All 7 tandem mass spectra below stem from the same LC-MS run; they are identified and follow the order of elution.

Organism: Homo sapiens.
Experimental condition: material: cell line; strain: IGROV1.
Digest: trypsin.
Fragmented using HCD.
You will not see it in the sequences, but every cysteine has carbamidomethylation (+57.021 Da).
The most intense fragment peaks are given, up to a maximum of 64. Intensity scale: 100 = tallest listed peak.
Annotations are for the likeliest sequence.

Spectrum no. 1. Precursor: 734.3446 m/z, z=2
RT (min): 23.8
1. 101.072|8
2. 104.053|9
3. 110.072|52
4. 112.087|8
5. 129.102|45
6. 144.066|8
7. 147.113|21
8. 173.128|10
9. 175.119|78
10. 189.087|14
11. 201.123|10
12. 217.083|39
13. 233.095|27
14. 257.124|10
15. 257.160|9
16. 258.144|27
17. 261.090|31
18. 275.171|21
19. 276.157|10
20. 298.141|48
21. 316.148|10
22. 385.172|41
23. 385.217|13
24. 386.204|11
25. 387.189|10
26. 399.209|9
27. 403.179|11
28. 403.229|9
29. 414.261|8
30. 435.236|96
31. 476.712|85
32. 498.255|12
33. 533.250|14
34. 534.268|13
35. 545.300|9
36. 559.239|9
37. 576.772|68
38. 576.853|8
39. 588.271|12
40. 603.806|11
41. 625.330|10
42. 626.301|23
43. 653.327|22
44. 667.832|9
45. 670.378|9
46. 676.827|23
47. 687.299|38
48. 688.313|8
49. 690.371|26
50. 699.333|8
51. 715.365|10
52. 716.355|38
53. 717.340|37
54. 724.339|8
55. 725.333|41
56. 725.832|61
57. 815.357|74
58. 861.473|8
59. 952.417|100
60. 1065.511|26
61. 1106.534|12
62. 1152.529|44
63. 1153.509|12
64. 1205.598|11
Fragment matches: y1 +R at 175.12, y3 +SH at 399.21, y4 +C at 559.24, y5 +Q at 687.30, y6 +Q at 815.36, y7 +H at 952.42, y7^2+ at 476.71, y8 +L at 1065.51, y8^2+ at 533.25, y9 +S at 1152.53, y9^2+ at 576.77, y10^2+ +V at 626.30, y11^2+ +T at 676.83, b2 +DT at 217.08, b3 +V at 316.15, b4 +S at 403.18, b6 +LH at 653.33, y11-H2O^2+ at 667.83, b3-H2O at 298.14, b4-H2O at 385.17, b5-H2O at 498.26, a2 at 189.09, a6 at 625.33, p-H2O^2+ at 725.33, p-NH3^2+ at 725.83, int TV-CO at 173.13, int TV at 201.12, int QQ at 257.12, Q immonium at 101.07, H immonium at 110.07, R-NH3 immonium at 112.09
Top candidate: DTVSLHQQCSHR (near certain)

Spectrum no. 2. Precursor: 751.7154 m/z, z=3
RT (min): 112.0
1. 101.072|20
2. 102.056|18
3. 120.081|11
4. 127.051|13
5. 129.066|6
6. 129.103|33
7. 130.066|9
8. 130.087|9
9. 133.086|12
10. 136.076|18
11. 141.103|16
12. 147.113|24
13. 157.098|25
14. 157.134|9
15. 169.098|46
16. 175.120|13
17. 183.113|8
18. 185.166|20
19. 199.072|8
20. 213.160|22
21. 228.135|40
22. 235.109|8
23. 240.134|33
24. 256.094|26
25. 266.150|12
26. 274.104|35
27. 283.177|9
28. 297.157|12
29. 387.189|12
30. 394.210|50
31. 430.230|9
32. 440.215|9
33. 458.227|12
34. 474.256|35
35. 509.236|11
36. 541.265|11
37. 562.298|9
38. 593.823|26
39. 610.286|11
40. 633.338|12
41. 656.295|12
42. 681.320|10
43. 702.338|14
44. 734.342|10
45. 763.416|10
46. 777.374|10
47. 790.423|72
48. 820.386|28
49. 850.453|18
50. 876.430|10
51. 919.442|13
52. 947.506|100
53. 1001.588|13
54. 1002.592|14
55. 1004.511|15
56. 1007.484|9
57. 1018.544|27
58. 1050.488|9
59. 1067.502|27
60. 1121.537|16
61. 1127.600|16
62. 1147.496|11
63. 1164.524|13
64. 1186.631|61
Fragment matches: y1 +K at 147.11, y7 at 763.42, y8 +S at 850.45, y9 +P at 947.51, y9^2+ at 474.26, y10 +A at 1018.54, y12 +PA at 1186.63, y12^2+ at 593.82, y16^2+ at 790.42, b3 +GSE at 274.10, b4 +L at 387.19, b5 +A at 458.23, b11 at 1067.50, y1-H2O at 129.10, y1-NH3 at 130.09, b2-H2O at 127.05, b3-H2O at 256.09, b5-H2O at 440.22, b6-H2O at 541.27, b7-H2O at 656.30, b11-NH3 at 1050.49, a5 at 430.23, int PA-CO at 141.10, int PA at 169.10, int PAA at 240.13, int PPA at 266.15, int PAQ at 297.16, int PPAQ at 394.21, int PPAQPA at 562.30, Q immonium at 101.07, E immonium at 102.06
Top candidate: GSELATDPPAQPAAPSTTSEVVK (very likely)

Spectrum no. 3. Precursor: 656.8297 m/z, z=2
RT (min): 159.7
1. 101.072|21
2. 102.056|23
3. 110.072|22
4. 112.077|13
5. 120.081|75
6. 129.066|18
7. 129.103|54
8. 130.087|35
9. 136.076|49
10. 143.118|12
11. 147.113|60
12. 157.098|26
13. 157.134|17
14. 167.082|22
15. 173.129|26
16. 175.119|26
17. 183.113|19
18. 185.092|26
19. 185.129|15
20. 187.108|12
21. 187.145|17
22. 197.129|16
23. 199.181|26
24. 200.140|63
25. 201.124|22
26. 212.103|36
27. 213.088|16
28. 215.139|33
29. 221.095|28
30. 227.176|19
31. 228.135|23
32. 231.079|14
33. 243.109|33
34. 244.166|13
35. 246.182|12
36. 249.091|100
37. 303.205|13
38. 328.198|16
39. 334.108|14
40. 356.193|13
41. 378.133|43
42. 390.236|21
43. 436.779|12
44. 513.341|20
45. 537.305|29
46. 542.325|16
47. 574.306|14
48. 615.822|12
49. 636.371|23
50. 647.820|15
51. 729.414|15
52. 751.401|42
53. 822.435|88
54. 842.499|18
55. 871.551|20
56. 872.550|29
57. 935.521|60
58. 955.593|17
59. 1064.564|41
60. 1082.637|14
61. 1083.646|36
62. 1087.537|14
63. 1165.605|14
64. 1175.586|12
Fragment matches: y1 +K at 147.11, y2 +V at 246.18, y3 +G at 303.21, y4 +S at 390.24, y5 +F at 537.31, y6 +V at 636.37, y7 +D at 751.40, y8 +A at 822.44, y9 +L at 935.52, y10 +E at 1064.56, y11 +T at 1165.61, b2 +M[Oxidation]T at 249.09, b3 +E at 378.13, y1-H2O at 129.10, y1-NH3 at 130.09, y11-H2O^2+ at 574.31, b2-CH4SO at 185.09, b2-H2O at 231.08, a2 at 221.10, p-H2O^2+ at 647.82, int GV at 157.10, int LA-CO at 157.13, int LA at 185.13, E immonium at 102.06, F immonium at 120.08
Top candidate: M[Oxidation]TELADVFSGVK (near certain)

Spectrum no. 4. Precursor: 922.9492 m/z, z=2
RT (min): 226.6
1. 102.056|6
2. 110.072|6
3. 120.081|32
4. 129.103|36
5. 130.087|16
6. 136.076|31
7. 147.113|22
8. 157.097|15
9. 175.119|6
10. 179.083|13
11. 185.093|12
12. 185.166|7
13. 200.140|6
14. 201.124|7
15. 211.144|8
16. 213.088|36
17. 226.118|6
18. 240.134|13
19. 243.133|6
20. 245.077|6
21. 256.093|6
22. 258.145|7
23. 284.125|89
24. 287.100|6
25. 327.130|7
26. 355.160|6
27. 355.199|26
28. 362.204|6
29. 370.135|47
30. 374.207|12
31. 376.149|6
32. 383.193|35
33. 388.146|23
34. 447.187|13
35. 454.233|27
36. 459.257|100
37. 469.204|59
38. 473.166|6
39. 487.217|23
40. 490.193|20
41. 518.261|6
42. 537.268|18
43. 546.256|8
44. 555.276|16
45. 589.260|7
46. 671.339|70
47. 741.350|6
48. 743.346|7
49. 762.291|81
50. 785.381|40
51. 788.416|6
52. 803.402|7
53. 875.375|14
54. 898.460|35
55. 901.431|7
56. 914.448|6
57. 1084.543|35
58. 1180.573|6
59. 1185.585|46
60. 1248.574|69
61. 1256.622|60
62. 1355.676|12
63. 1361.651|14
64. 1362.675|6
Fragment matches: y1 +K at 147.11, y3 +SQ at 362.20, y4 +P at 459.26, y6 +PD at 671.34, y7 +N at 785.38, y8 +L at 898.46, y9 +W at 1084.54, y10 +T at 1185.59, y11 +A at 1256.62, y12 +V at 1355.68, b4 at 490.19, b5 +V at 589.26, y1-H2O at 129.10, y1-NH3 at 130.09, y2-NH3 at 258.15, b7-H2O at 743.35, a1 at 179.08, int PDA at 284.13, int NPD at 327.13, int PDAV at 383.19, int PDAVA at 454.23, int PDAVAT at 555.28, Y immonium at 136.08
Top candidate: [Carbamyl]-YPDAVATWLNPDPSQK (near certain)

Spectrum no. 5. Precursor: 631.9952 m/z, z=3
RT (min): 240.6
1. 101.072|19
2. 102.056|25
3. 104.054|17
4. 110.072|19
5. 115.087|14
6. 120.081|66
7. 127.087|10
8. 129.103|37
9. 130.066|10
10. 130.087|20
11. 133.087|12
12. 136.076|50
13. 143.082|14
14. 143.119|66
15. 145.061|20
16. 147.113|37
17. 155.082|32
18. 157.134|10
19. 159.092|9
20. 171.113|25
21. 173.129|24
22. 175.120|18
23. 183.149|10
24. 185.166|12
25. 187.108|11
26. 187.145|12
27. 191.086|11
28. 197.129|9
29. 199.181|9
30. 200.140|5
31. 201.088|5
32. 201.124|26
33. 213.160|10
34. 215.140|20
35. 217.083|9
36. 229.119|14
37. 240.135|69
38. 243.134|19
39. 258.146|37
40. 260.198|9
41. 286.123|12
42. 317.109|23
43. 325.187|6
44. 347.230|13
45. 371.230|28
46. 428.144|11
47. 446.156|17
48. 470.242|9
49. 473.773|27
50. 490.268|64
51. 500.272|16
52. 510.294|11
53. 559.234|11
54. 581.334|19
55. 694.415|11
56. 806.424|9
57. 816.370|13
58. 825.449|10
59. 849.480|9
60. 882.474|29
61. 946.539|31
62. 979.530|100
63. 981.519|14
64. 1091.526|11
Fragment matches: y1 +K at 147.11, y2 +L at 260.20, y3 +S at 347.23, y4 +Y at 510.29, y5 +A at 581.33, y6 +L at 694.42, y7 +M at 825.45, y8 +G at 882.47, y9 +P at 979.53, y9^2+ at 490.27, b1 +[Carbamyl]-T at 145.06, b2 +I at 258.15, b3 +L at 371.23, b4 +E at 500.27, b7 +SND at 816.37, y1-H2O at 129.10, y1-NH3 at 130.09, b2-H2O at 240.14, int PG-CO at 127.09, int PG at 155.08, int SL-CO at 173.13, int VP at 197.13, int SL at 201.12, int LE-CO at 215.14, int ES at 217.08, int LE at 243.13, int PGM at 286.12, int SND at 317.11, int ESND at 446.16, int PGMLA at 470.24, E immonium at 102.06, M immonium at 104.05, Y immonium at 136.08
Top candidate: [Carbamyl]-TILESNDVPGMLAYSLK (near certain)

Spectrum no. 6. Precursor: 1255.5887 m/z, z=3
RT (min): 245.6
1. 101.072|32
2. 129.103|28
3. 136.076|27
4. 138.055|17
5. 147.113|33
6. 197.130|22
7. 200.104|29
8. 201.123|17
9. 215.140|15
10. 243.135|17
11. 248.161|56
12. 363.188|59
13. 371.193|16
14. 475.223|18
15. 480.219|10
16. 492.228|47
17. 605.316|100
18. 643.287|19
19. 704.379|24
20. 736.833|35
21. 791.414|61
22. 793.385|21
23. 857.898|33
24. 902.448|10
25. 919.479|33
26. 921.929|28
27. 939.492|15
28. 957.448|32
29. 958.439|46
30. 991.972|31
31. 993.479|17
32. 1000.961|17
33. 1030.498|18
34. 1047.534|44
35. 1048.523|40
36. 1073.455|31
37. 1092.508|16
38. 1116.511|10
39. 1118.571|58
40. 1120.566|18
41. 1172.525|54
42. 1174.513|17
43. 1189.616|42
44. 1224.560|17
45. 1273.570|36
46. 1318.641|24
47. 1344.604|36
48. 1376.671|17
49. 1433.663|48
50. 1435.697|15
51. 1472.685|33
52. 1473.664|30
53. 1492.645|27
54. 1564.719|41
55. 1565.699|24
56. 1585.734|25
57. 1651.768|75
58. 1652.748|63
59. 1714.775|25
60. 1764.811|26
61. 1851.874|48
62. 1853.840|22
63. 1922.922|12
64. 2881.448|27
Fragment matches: y1 +K at 147.11, y2 +T at 248.16, y3 +D at 363.19, y4 +E at 492.23, y5 +L at 605.32, y6 +V at 704.38, y7 +S at 791.41, y8 +Q at 919.48, y9 +Q at 1047.53, y10 +A at 1118.57, y11 +A at 1189.62, y12 +E at 1318.64, y13 +D at 1433.66, y14 +M at 1564.72, y15 +S at 1651.77, y16 +L at 1764.81, y17 +S at 1851.87, y18 +A at 1922.92, b5 at 480.22, b6 +Y at 643.29, b9 +SLD at 958.44, b10 +D at 1073.46, b11 +V at 1172.53, b12 +T at 1273.57, b13 +A at 1344.60, b14 +Q at 1472.69, b14^2+ at 736.83, b15 +L at 1585.73, b15^2+ at 793.39, b16 +E at 1714.78, b16^2+ at 857.90, b17^2+ +Q at 921.93, b18^2+ +A at 957.45, b19^2+ +S at 1000.96, y1-H2O at 129.10, y8-NH3 at 902.45, y9-NH3 at 1030.50, b19-H2O^2+ at 991.97, b21-NH3^2+ at 1092.51, int AQ at 200.10, int SL at 201.12, int LE-CO at 215.14, int LE at 243.14, int QLE at 371.19, Q immonium at 101.07, Y immonium at 136.08
Top candidate: PSHASYSLDDVTAQLEQASLSMDEAAQQSVLEDTK (near certain)

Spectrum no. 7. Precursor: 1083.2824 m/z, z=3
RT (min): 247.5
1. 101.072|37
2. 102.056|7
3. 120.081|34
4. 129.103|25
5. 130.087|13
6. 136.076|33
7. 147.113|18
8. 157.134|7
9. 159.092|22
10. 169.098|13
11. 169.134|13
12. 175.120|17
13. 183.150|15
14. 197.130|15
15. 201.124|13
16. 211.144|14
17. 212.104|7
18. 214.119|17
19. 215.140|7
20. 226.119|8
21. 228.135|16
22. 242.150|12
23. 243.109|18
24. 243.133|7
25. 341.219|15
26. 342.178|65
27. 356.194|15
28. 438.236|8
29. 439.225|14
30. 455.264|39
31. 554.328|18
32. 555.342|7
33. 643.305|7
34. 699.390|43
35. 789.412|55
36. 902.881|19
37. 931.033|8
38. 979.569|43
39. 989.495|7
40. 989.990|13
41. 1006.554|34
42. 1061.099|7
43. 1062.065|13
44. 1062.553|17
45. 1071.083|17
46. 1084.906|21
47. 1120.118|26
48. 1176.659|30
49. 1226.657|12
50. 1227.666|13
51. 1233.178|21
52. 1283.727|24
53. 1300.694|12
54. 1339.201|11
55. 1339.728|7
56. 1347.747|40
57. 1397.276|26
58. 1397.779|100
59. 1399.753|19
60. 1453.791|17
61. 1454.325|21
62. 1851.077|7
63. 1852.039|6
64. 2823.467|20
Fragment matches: y1 +K at 147.11, y3 +YE at 439.23, y7 at 789.41, y12 at 1300.69, y13 +P at 1397.78, y13^2+ at 699.39, y18^2+ at 1006.55, y20^2+ +VQ at 1120.12, y21^2+ +I at 1176.66, y22^2+ +L at 1233.18, y23^2+ +T at 1283.73, y24^2+ +Q at 1347.75, y25^2+ +V at 1397.28, b2 +VN at 214.12, b3 +Q at 342.18, b4 +L at 455.26, b5 +V at 554.33, b16 at 1851.08, y1-H2O at 129.10, y1-NH3 at 130.09, y19-NH3^2+ at 1062.07, b4-NH3 at 438.24, int PV-CO at 169.13, int PL-CO at 183.15, int PV at 197.13, int SL at 201.12, int PL at 211.14, int TL at 215.14, int QP at 226.12, int VQ at 228.14, int QL at 242.15, int NQ at 243.11, int QLV at 341.22, int NQL at 356.19, Q immonium at 101.07, E immonium at 102.06, F immonium at 120.08, Y immonium at 136.08
Top candidate: VNQLVQTLIVQPDRVFPPLTSLPGPVYEK (near certain)